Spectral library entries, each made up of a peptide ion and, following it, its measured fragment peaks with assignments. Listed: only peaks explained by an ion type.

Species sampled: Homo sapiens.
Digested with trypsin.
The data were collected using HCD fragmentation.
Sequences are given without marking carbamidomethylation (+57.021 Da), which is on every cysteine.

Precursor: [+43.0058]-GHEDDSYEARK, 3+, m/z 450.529
102.056, 172 <E immonium> / 110.072, 244 <H immonium> / 129.103, 97 <y1-H2O+> /
136.076, 1000 <Y immonium> / 147.113, 93 <y1+> / 238.093, 97 <b2+> /
243.145, 97 <y4-H2O++> / 333.681, 132 <y5++> / 374.251, 383 <y3+> /
377.198, 160 <y6++> / 417.184, 98 <y10+++> / 444.854, 275 <prec-NH3+++> /
482.160, 103 <b4+> / 485.284, 123 <y4-H2O+> / 503.293, 707 <y4+> /
556.747, 83 <y9++> / 597.189, 253 <b5+> / 666.217, 172 <b6-H2O+> /
666.355, 193 <y5+> / 684.222, 234 <b6+>
Estimated probability: 0.99

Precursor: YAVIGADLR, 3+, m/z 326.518
136.076, 284 <Y immonium> / 143.119, 39 <int(AV-CO)> / 158.093, 43 <y1-NH3+> /
171.113, 40 <int(AV)> / 175.120, 352 <y1+> / 207.114, 149 <a2+> /
235.109, 448 <b2+> / 271.177, 96 <y2-NH3+> / 288.204, 1000 <y2+> /
334.177, 215 <b3+> / 403.232, 579 <y3+> / 474.270, 87 <y4+> /
531.289, 170 <y5+>
Estimated probability: 0.99

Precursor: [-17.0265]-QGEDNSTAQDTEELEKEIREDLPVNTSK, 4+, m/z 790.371
129.102, 385 <y1-H2O+> / 169.060, 531 <b2+> / 298.102, 901 <b3+> /
413.129, 600 <b4+> / 627.345, 421 <y6-H2O+> / 636.350, 498 <y11++> /
749.037, 453 <y19+++> / 758.436, 438 <y7+> / 785.874, 789 <prec-H2O++++> /
815.409, 1000 <y21+++> / 829.432, 378 <y14++> / 849.089, 934 <y22+++> /
878.102, 996 <y23+++> / 885.977, 490 <y15++> / 916.112, 405 <y24+++> /
950.496, 565 <y16++> / 1015.021, 476 <y17++> / 1065.547, 487 <y18++> /
1114.543, 446 <y19-NH3++> / 1123.055, 790 <y19++>
Estimated probability: 0.99